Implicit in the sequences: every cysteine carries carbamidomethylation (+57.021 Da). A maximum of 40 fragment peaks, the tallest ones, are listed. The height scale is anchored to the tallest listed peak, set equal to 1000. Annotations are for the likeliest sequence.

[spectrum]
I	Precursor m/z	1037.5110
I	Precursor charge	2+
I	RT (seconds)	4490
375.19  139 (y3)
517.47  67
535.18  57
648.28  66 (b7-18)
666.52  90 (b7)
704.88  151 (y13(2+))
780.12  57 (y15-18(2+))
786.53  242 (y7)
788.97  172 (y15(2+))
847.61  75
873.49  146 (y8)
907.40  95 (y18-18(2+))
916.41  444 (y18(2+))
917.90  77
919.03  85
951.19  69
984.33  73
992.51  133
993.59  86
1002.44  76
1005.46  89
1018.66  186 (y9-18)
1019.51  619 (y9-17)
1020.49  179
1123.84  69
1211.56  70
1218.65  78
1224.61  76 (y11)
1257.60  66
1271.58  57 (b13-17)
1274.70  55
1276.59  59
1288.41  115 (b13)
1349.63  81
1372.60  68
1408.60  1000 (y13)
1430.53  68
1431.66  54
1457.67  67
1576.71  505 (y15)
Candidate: LEGPTPAPSTSYSPQADSLR, probability 90%
Mods: none; Calculated monoisotopic mass: 2073.0015 Da; Cleavages seen: 7 of 19; Order not shown by the fragments: L1-E2, G3-T5, P6-A7, P8-S9, T10-Y12, P14-D17, S18-R20

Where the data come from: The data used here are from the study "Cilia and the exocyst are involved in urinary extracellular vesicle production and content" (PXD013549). The material is from Canis lupus familiaris. The study asks how the exocyst subunit Exoc5, needed for ciliogenesis, affects the number and protein content of extracellular vesicles released by kidney tubule (MDCK) cells. Vesicles from control, Exoc5 knockdown and EXOC5 overexpressing MDCK cells, each in triplicate, were analysed by shotgun proteomics. Recorded for this sample: strain: MDCK; material: extracellular vesicles from conditioned medium; medium: MEM with 5% exosome-depleted FBS; extract: ultracentrifugation pellet, tryptic digest. The enzyme used for digestion was trypsin. Tandem mass spectra were obtained on LTQ Orbitrap Elite. Fragment masses are of low resolution, good to about 0.5 m/z.